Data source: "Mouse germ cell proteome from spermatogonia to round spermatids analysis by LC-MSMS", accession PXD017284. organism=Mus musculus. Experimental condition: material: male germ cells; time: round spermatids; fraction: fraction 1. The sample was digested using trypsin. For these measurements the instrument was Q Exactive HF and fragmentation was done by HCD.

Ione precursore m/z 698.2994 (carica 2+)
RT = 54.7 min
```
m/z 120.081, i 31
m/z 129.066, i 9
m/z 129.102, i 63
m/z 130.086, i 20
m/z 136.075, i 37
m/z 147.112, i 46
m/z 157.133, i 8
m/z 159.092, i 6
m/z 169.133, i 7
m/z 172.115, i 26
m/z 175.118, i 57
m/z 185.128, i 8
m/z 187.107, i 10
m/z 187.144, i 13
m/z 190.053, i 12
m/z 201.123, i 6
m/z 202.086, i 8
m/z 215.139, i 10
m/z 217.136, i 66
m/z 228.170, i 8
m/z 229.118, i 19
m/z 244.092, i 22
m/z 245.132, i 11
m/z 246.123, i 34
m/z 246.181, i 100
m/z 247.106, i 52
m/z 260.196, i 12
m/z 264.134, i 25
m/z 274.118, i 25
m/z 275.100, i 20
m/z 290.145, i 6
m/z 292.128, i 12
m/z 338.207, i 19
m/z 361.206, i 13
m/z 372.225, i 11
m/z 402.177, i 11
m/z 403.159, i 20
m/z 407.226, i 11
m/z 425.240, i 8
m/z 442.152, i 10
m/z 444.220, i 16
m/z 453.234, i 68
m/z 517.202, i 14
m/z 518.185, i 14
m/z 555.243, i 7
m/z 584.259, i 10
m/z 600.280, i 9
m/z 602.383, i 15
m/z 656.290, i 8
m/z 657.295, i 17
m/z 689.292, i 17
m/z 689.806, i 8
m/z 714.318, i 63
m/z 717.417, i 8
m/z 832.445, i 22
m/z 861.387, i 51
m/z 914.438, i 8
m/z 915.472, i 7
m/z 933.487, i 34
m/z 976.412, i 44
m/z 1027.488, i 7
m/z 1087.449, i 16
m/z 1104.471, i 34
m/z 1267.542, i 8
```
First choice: QYQDFGGFYDR
ID confidence: 99%
Other possibilities: nothing close
PTMs: none
Formula: C64H82N16O20
Theoretical neutral mass: 1394.5891 Da
Share of listed intensity explained: 38%
Bond coverage: 9 of 10
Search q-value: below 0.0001
Protein match: Dynein, axonemal, heavy chain 6 (Dnah6, E9Q0B6)
Protein's organism: Mus musculus
Measured neutral mass: 1394.584 Da
Residues whose order the peaks leave open: F8-Y9
Identified fragments: y1 at 175.12, y2 at 290.15, y4 at 600.28, y5 at 657.30, y6 at 714.32, y7 at 861.39, y8 at 976.41, y9 at 1104.47, y10 at 1267.54, b2 at 292.13, y9-NH3 at 1087.45, b2-H2O at 274.12, b2-NH3 at 275.10, b3-H2O at 402.18, b3-NH3 at 403.16, b4-H2O at 517.20, b4-NH3 at 518.19, a2 at 264.13, p-H2O(2+) at 689.29, Imm-F at 120.08, Imm-Y at 136.08